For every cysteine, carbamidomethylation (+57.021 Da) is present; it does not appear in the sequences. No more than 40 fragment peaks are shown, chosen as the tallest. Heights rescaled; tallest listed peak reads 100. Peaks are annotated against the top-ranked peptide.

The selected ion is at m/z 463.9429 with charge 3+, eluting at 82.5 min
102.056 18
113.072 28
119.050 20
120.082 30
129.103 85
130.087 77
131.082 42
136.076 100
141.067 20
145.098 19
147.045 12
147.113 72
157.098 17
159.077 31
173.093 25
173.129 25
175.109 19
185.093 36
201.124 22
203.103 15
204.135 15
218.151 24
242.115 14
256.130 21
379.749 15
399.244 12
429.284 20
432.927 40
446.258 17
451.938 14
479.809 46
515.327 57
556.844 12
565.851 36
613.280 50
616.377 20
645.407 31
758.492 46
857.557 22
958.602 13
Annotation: y1 +K 147.113 | y2 +A 218.151 | y6 645.407 | y7 +L 758.492 | y7++ 379.749 | y8 +V 857.557 | y8++ 429.284 | y9 +T 958.602 | y9++ 479.809 | y10++ +A 515.327 | y11++ +T 565.851 | y12++ +T 616.377 | b2 +GT 159.077 | y1-H2O 129.103 | y1-NH3 130.087 | y2-NH3 201.124 | y11-H2O++ 556.844 | b2-H2O 141.067 | b3-H2O 242.115 | a2 131.082 | int TA-CO 145.098 | int TA 173.093 | int TT-CO 175.109 | int TT-H2O 185.093 | int TT 203.103
Peptide: GTTTATVLARSIAK (confidence 0.99)
Modifications: none
Calculated mass: 1388.7987 Da
Bonds covered: 9 of 13
Protein match: 60 kDa heat shock protein, mitochondrial (HSPD1, P10809)
Position in protein: 112-125
Residues whose order the peaks leave open: G1-T2, A9-I12

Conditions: Organism of origin: Homo sapiens. Sample conditions: method: Q Exactive, LC-MS/MS. The spectra were recorded with HCD fragmentation.